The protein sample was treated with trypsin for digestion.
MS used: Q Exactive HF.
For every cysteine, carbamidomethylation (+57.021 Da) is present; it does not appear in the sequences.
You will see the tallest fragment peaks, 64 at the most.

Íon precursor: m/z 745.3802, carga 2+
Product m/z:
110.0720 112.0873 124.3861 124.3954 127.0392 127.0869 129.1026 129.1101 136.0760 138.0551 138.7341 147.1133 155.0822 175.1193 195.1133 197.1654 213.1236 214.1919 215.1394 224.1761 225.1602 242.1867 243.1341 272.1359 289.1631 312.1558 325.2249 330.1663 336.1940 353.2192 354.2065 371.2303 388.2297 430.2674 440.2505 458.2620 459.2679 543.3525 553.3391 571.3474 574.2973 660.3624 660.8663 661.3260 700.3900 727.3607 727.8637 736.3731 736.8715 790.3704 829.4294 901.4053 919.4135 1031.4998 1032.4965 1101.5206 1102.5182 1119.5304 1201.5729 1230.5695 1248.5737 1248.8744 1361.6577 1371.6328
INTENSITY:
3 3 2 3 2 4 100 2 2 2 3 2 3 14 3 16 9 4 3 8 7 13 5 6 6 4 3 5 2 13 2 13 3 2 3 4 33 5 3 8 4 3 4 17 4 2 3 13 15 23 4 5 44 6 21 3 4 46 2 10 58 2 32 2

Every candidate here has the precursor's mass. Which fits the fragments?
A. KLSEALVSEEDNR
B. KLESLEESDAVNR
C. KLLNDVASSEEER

Candidate B: KLESLEESDAVNR. How many b and y ions match? 9 for A, 19 for B and 4 for C.

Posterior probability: 99%
Ion assignments: {"y(1) +R": 175.1193, "y(2) +N": 289.1631, "y(3) +V": 388.2297, "y(4) +A": 459.2679, "y(5) +D": 574.2973, "y(6) +S": 661.3260, "y(7) +E": 790.3704, "y(8) +E": 919.4135, "y(9) +L": 1032.4965, "y(10) +S": 1119.5304, "y(11) +E": 1248.5737, "y(12) +L": 1361.6577, "b(2) +KL": 242.1867, "b(3) +E": 371.2303, "b(4) +S": 458.2620, "b(5) +L": 571.3474, "b(6) +E": 700.3900, "b(7) +E": 829.4294, "b(9) +SD": 1031.4998, "y(2)-NH3": 272.1359, "y(8)-H2O": 901.4053, "y(10)-H2O": 1101.5206, "y(11)-H2O": 1230.5695, "b(2)-H2O": 224.1761, "b(2)-NH3": 225.1602, "b(3)-H2O": 353.2192, "b(3)-NH3": 354.2065, "b(4)-H2O": 440.2505, "b(5)-H2O": 553.3391, "a(2)": 214.1919, "a(4)": 430.2674, "a(5)": 543.3525, "precursor-H2O++": 736.3731, "precursor-NH3++": 736.8715, "internal-LE-CO": 215.1394, "internal-LE": 243.1341, "internal-LES-H2O": 312.1558, "internal-LES": 330.1663, "imm R-NH3": 112.0873, "y(10)-H2O iso1": 1102.5182}